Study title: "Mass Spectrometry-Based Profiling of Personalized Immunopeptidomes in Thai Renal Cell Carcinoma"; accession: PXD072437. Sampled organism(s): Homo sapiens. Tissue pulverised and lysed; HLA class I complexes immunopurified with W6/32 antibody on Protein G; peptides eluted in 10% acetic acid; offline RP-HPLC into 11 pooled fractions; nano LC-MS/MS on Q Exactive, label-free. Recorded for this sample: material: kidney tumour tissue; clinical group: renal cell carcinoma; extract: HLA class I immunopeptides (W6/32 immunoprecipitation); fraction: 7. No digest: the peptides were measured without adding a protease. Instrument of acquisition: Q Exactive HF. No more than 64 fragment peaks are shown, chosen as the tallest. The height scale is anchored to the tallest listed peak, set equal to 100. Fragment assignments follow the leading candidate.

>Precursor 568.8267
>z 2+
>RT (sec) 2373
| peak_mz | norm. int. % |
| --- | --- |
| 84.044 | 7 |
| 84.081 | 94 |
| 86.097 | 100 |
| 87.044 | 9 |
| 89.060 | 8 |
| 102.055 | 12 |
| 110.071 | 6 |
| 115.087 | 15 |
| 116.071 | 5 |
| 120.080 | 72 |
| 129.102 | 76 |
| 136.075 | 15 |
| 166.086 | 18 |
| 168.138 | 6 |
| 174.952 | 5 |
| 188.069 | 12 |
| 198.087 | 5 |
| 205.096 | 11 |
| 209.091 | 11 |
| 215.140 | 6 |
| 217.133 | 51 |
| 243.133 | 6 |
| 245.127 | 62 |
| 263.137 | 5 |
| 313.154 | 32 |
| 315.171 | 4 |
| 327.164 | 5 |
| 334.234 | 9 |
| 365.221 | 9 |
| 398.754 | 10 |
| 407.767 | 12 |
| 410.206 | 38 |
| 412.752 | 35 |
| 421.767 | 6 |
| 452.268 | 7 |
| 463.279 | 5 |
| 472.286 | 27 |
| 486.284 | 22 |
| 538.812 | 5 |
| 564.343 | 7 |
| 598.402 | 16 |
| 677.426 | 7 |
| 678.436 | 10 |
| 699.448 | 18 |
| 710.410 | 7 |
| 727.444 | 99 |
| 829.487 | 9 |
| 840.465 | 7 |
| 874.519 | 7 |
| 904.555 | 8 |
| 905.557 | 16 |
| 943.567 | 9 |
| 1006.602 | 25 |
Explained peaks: 166.086 = y1 +F, 313.154 = y2 +F, 410.206 = y3 +P, 598.402 = b5, 727.444 = b6 +E, 412.752 = b7^2+ +P, 486.284 = b8^2+ +F, 699.448 = a6, 215.140 = internal IE-28, 217.133 = internal PF-28, 243.133 = internal IE, 245.127 = internal PF, 84.044 = imm(E-18), 84.081 = imm(K-17), 86.097 = imm(L/I), 102.055 = imm(E), 120.080 = imm(F)
Possible identities: {"RSKLIEPFF": "leaning", "KVRTLEFPF": "doubtful"}
Different peptides fit this precursor.
Neutral mass: 1135.639 Da